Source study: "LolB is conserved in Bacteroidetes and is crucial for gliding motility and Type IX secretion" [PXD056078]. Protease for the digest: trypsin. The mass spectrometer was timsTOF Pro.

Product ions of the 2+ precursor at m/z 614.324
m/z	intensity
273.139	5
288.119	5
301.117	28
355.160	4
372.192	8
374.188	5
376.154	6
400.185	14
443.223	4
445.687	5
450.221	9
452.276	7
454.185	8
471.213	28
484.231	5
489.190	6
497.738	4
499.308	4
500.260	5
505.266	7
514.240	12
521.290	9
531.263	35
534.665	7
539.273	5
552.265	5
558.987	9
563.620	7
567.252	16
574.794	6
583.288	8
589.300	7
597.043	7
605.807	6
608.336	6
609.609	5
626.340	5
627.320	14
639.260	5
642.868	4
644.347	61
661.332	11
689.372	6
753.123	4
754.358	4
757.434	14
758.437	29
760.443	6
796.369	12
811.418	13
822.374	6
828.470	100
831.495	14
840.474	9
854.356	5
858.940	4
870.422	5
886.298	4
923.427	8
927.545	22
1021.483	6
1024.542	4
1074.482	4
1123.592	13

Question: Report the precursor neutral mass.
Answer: Mass (neutral) 1226.633 Da, computed as (m/z − 1.00728) × 2.

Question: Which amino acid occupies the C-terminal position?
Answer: R (arginine).

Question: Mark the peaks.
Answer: y4 (531.263); y5 (644.347); y6 (757.434); y7 (828.470); y8 (927.545); y9++ (521.290); b3 (301.117); b4 (400.185); b5 (471.213); y4-NH3 (514.240); y5-NH3 (627.320); y9-NH3 (1024.542); b5-NH3 (454.185); a5 (443.223); prec-NH3++ (605.807)

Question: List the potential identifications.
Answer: DANVAILQNNR
Reliability: 99%
Other candidates: nothing close

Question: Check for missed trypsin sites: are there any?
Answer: No missed cleavages.

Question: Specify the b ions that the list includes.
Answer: b3, b4 and b5.

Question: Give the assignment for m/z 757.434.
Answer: m/z: 757.434 | Ion: y6 | Description: the last 6 residues (ILQNNR), charge 1+

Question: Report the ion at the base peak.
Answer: At m/z 828.470: y7, corresponding to the last 7 residues (AILQNNR), charge 1+.